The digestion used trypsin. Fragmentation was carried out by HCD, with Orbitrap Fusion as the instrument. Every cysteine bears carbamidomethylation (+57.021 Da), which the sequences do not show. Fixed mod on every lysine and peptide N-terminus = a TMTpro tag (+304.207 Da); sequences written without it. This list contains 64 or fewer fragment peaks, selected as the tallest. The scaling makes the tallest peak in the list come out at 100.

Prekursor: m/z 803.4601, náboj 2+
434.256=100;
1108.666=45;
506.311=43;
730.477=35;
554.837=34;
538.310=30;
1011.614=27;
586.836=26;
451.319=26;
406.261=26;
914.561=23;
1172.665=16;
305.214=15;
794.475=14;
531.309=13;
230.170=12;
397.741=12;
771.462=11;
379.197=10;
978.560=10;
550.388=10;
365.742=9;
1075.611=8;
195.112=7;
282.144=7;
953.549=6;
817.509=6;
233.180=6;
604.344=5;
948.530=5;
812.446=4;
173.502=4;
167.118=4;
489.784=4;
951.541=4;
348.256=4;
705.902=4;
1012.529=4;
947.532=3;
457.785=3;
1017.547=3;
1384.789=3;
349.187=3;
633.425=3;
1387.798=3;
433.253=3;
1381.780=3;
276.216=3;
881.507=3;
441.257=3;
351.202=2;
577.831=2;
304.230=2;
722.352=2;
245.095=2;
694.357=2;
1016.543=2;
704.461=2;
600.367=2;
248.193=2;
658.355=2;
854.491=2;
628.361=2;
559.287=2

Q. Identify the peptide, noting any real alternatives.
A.
- EPPPSPM(+15.99)VK: confident, 99%

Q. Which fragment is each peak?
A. 451.319 -> y1, 550.388 -> y2, 794.475 -> y4, 397.741 -> y4²⁺, 881.507 -> y5, 441.257 -> y5²⁺, 978.560 -> y6, 489.784 -> y6²⁺, 1075.611 -> y7, 538.310 -> y7²⁺, 1172.665 -> y8, 586.836 -> y8²⁺, 434.256 -> b1, 531.309 -> b2, 628.361 -> b3, 812.446 -> b5, 633.425 -> y3-CH4SO, 730.477 -> y4-CH4SO, 365.742 -> y4-CH4SO²⁺, 817.509 -> y5-CH4SO, 914.561 -> y6-CH4SO, 457.785 -> y6-CH4SO²⁺, 1011.614 -> y7-CH4SO, 506.311 -> y7-CH4SO²⁺, 1108.666 -> y8-CH4SO, 554.837 -> y8-CH4SO²⁺, 577.831 -> y8-H2O²⁺, 406.261 -> a1, 600.367 -> a3, 771.462 -> precursor-CH4SO²⁺, 167.118 -> internal PP-CO, 195.112 -> internal PP, 245.095 -> internal PM(+15.99), 282.144 -> internal PPS, 379.197 -> internal PPPS, 305.214 -> cleaved tag

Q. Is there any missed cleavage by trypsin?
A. Count: 0.

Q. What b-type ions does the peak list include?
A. b1, b2, b3 and b5.

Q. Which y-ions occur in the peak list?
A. y1, y2, y4, y5, y6, y7 and y8.